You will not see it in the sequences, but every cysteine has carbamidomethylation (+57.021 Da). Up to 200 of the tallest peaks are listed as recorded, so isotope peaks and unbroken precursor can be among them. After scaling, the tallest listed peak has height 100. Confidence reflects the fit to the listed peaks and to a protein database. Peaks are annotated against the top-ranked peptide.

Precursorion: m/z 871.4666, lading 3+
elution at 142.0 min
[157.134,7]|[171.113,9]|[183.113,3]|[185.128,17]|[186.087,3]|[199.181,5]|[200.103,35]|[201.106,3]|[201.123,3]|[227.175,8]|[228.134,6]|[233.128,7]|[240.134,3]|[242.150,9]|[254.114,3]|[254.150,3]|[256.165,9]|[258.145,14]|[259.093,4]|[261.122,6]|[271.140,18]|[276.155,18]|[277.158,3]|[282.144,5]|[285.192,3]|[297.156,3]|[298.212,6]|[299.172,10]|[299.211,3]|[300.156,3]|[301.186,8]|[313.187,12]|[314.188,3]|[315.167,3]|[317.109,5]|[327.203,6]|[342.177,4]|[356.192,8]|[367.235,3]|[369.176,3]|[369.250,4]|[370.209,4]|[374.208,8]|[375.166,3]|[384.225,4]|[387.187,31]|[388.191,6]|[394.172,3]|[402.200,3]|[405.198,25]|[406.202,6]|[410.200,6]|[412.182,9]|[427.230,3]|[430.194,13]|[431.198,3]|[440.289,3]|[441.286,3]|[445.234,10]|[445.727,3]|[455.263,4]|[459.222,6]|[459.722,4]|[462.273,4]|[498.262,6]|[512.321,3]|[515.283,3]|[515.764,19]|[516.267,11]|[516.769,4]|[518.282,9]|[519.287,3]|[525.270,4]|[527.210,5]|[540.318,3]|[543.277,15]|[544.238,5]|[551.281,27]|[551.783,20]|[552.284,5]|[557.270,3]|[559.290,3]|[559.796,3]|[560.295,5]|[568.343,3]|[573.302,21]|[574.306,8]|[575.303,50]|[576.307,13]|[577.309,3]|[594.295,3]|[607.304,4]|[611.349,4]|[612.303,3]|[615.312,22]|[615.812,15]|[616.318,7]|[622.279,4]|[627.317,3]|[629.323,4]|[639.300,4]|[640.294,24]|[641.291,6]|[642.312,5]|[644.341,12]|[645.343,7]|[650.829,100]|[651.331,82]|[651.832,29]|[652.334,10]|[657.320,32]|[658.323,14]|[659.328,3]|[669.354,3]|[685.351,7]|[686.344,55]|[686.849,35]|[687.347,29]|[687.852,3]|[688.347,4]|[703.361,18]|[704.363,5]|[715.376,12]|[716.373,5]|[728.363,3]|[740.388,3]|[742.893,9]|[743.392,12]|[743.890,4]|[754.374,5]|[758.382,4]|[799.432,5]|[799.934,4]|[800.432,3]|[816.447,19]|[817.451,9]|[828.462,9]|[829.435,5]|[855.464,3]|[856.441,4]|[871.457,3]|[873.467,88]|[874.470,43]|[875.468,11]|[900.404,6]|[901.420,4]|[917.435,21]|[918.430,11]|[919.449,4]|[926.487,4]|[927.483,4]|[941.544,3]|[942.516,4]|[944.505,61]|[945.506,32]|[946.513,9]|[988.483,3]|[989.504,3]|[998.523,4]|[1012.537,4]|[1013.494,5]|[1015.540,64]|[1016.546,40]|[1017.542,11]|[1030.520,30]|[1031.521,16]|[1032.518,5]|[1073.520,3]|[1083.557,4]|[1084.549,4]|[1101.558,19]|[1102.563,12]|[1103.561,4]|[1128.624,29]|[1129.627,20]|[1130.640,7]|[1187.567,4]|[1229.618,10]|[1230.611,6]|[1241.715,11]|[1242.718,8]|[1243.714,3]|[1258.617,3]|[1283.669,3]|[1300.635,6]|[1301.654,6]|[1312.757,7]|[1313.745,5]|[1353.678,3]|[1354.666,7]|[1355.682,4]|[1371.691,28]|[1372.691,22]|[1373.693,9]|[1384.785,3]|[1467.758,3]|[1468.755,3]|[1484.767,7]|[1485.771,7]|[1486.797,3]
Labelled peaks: 276.155 y2 +EK, 405.198 y3 +E, 518.282 y4 +I, 575.303 y5 +G, 703.361 y6 +Q, 816.447 y7 +L, 873.467 y8 +G, 944.505 y9 +A, 1015.540 y10 +A, 1128.624 y11 +L, 1241.715 y12 +L, 1312.757 y13 +A, 171.113 b2 +IG, 228.134 b3 +G, 315.167 b4 +S, 430.194 b5 +D, 543.277 b6 +L, 657.320 b7 +N, 754.374 b8 +P, 917.435 b9 +Y, 1030.520 b10 +L, 1101.558 b11 +A, 1229.618 b12 +Q, 1371.691 b14 +AA, 1484.767 b15 +L, 258.145 y2-H2O, 387.187 y3-H2O, 685.351 y6-H2O, 855.464 y8-H2O, 856.441 y8-NH3, 926.487 y9-H2O, 927.483 y9-NH3, 998.523 y10-NH3, 297.156 b4-H2O, 412.182 b5-H2O, 525.270 b6-H2O, 640.294 b7-NH3, 900.404 b9-NH3, 1013.494 b10-NH3, 1083.557 b11-H2O, 1353.678 b14-H2O, 1354.666 b14-NH3, 1467.758 b15-NH3, 402.200 a5, 515.283 a6, 629.323 a7, 157.134 int. LA-CO, 185.128 int. LA, 186.087 int. QG, 199.181 int. LL-CO, 200.103 int. AQ, 227.175 int. LL, 233.128 int. PY-CO, 242.150 int. LQ, 256.165 int. AAL, 259.093 int. EE, 261.122 int. PY, 271.140 int. AQA, 282.144 int. GIE-H2O, 298.212 int. ALL, 299.172 int. GLQ, 300.156 int. GIE, 313.187 int. LAQ, 317.109 int. GGSD, 342.177 int. AQAA, 356.192 int. GLQG, 369.250 int. AALL, 370.209 int. AGLQ, 374.208 int. PYL, 375.166 int. NPY, 384.225 int. LAQA, 573.302 int. PYLAQ, 644.341 int. PYLAQA, 201.106 int. AQ isotope, 277.158 y2 isotope, 314.188 int. LAQ isotope, 388.191 y3-H2O isotope, 406.202 y3 isotope, 431.198 b5 isotope, 519.287 y4 isotope, 574.306 int. PYLAQ isotope, 576.307 y5 isotope, 577.309 y5 2nd isotope, 645.343 int. PYLAQA isotope, 658.323 b7 isotope, 659.328 b7 2nd isotope, 704.363 y6 isotope, 817.451 y7 isotope, 874.470 y8 isotope, 875.468 y8 2nd isotope, 945.506 y9 isotope, 946.513 y9 2nd isotope, 1016.546 y10 isotope, 1017.542 y10 2nd isotope, 1031.521 b10 isotope, 1032.518 b10 2nd isotope, 1102.563 b11 isotope, 1103.561 b11 2nd isotope, 1129.627 y11 isotope, 1130.640 y11 2nd isotope, 1230.611 b12 isotope, 1242.718 y12 isotope, 1243.714 y12 2nd isotope, 1372.691 b14 isotope, 1373.693 b14 2nd isotope, 1468.755 b15-NH3 isotope, 1485.771 b15 isotope
Top hit: IGGSDLNPYLAQAALLAAGLQGIEEK 99%
Calculated mass: 2611.3857 Da | Intensity explained: 62% | Backbone bonds with an ion: 23 of 25 | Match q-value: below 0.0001 | Protein: Gamma-glutamylisopropylamide synthetase, putative (SPO2607, Q5LQ88) | Residues: 350-375 | Taxon: Ruegeria pomeroyi | Stretches of unproven order: I1-G2, E25-K26

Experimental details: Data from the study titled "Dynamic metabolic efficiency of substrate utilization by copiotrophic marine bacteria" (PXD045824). Organisms in this study: Alteromonas macleodii and Ruegeria pomeroyi DSS-3. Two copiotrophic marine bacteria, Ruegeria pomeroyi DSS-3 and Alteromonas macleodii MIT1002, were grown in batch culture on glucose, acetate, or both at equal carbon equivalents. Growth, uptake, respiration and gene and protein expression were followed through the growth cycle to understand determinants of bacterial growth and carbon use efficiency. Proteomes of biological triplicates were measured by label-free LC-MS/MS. Sample details: strain: DSS-3; material: cells; medium: acetate. Proteolysis was carried out with trypsin. The data come from Orbitrap Fusion.